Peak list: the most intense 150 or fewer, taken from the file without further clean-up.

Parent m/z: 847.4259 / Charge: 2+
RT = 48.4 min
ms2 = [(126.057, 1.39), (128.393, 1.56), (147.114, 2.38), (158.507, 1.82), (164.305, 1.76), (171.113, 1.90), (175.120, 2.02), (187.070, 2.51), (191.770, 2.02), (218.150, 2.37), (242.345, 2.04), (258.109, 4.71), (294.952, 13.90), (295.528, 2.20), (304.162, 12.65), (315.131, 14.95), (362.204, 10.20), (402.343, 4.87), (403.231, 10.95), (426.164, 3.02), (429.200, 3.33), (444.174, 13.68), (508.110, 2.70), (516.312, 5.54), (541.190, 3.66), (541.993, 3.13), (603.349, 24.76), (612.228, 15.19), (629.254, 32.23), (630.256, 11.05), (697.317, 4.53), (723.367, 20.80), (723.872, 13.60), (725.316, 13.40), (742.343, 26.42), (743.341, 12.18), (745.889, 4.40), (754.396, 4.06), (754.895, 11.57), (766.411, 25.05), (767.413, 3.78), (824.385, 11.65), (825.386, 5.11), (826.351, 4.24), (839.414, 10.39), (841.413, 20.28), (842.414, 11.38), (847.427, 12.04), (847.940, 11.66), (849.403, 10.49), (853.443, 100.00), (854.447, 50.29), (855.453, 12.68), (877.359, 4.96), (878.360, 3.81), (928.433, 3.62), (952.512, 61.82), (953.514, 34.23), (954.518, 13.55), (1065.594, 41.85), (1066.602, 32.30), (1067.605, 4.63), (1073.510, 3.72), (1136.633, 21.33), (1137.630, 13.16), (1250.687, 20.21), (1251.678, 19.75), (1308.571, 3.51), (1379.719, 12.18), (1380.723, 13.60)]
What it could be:
1. DAQENALVSYSLVER (0.99)
Chemical formula: C72H116N20O27; Calculated mass: 1692.8319 Da; Mass error: +3.2 ppm; Intensity explained: 80%; Backbone bonds with an ion: 13 of 14; Precursor neutral mass: 1692.837 Da; Residues the ladder does not order: D1-A2
Labelled peaks:
  175.120 y1
  304.162 y2
  403.231 y3
  516.312 y4
  603.349 y5
  766.411 y6
  853.443 y7
  952.512 y8
  1065.594 y9
  1136.633 y10
  1250.687 y11
  1379.719 y12
  754.396 y13^2
  187.070 b2
  315.131 b3
  444.174 b4
  629.254 b6
  742.343 b7
  841.413 b8
  928.433 b9
  426.164 b4-18
  541.190 b5-17
  612.228 b6-17
  725.316 b7-17
  824.385 b8-17
  847.427 prec^2
  258.109 int QE
  630.256 b6+i
  743.341 b7+i
  767.413 y6+i
  825.386 b8-17+i
  842.414 b8+i
  854.447 y7+i
  855.453 y7+2i
  953.514 y8+i
  954.518 y8+2i
  1066.602 y9+i
  1067.605 y9+2i
  1137.630 y10+i
  1380.723 y12+i

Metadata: The biological source of the sample is Homo sapiens. Frag. method: HCD.